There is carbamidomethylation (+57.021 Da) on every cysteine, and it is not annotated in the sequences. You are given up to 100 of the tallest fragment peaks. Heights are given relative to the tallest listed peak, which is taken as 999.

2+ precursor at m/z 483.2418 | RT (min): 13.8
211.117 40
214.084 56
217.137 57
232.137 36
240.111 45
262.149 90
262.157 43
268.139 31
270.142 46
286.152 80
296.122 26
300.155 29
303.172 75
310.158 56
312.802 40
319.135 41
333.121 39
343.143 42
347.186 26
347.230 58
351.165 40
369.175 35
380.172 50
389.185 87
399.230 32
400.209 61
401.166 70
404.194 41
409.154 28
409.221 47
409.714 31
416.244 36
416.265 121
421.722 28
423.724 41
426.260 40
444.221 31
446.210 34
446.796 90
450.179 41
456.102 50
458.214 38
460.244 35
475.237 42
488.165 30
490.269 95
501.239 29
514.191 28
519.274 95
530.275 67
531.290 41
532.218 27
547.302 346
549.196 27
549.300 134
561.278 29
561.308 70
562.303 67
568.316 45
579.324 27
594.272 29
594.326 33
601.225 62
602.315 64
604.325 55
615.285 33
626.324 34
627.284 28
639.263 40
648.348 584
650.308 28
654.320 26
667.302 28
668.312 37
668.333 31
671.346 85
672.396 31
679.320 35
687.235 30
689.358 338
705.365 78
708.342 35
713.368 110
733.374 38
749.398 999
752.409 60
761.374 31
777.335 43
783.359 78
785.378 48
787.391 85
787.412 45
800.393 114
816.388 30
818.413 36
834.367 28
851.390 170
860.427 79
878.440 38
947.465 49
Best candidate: SETTMIQR
Probability correct: 0.99
Chemical formula: C38H68N12O15S
Calculated monoisotopic mass: 964.4648 Da
Mass error: +4.4 ppm
Explained intensity: 34%
Bonds covered: 5 of 7
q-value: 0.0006
Fragment matches:
286.152  y2-17
399.230  y3-17
401.166  b4-18
416.265  y3
530.275  y4-17
547.302  y4
648.348  y5
749.398  y6
860.427  y7-18
878.440  y7
Apparently also in the isolation window: LGQM[Oxidation]GDTVK (2+, m/z 482.74): y3 347.230, b4 446.210, y5 519.274, y8 851.390

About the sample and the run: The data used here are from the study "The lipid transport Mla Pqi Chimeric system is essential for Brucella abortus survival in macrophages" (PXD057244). The specimen is from Brucella abortus. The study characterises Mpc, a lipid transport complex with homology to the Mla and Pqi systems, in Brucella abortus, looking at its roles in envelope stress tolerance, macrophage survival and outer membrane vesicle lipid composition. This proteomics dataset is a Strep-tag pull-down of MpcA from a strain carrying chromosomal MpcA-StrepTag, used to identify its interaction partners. Recorded for this sample: material: cell lysate; extract: Strep-tag affinity pull-down of MpcA (MagStrep XT beads). Protease for the digest: trypsin. Spectra from timsTOF Pro.